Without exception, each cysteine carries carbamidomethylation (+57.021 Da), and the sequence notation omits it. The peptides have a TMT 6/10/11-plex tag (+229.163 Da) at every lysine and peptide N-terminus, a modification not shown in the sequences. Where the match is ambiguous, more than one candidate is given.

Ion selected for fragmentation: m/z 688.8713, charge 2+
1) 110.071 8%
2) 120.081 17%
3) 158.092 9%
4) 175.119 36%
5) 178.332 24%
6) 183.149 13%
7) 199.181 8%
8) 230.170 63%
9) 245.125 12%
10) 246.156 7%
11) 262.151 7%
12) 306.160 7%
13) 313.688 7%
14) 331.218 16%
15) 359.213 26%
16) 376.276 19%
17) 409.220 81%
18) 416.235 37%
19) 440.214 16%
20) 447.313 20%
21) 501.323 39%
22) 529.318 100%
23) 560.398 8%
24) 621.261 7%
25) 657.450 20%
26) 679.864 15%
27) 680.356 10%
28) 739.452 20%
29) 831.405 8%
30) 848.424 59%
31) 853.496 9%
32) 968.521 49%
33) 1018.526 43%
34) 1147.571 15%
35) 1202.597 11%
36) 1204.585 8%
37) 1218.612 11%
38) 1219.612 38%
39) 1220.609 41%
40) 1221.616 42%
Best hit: EGLPINDFSR
Probability: 0.99
Chemical formula: C58[13C]4H98N15[15N]O19
Monoisotopic mass: 1375.7299 Da
Error: -1.3 ppm
Backbone bonds with an ion: 8 of 9
Cleavage: one end was not made by the enzyme
Residues whose order the peaks leave open: P4-I5
Marked peaks: 120.081 (Imm-F) | 158.092 (y1-17) | 175.119 (y1) | 230.170 (tag ion) | 245.125 (y2-17) | 262.151 (y2) | 331.218 (a1) | 359.213 (b1) | 409.220 (y3) | 416.235 (b2) | 440.214 (int(PIND)) | 501.323 (a3) | 529.318 (b3) | 621.261 (y5-17) | 679.864 (prec-18^2) | 680.356 (prec-17^2) | 739.452 (b5) | 831.405 (y7-17) | 848.424 (y7) | 853.496 (b6) | 968.521 (b7) | 1018.526 (y9)

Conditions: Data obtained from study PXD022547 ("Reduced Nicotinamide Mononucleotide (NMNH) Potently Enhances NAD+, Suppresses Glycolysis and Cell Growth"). Material from Homo sapiens was analysed. Recorded for this sample: material: cultured cells. Proteins were digested with trypsin. Peptides were fragmented with HCD and the spectra were recorded on Orbitrap Fusion Lumos.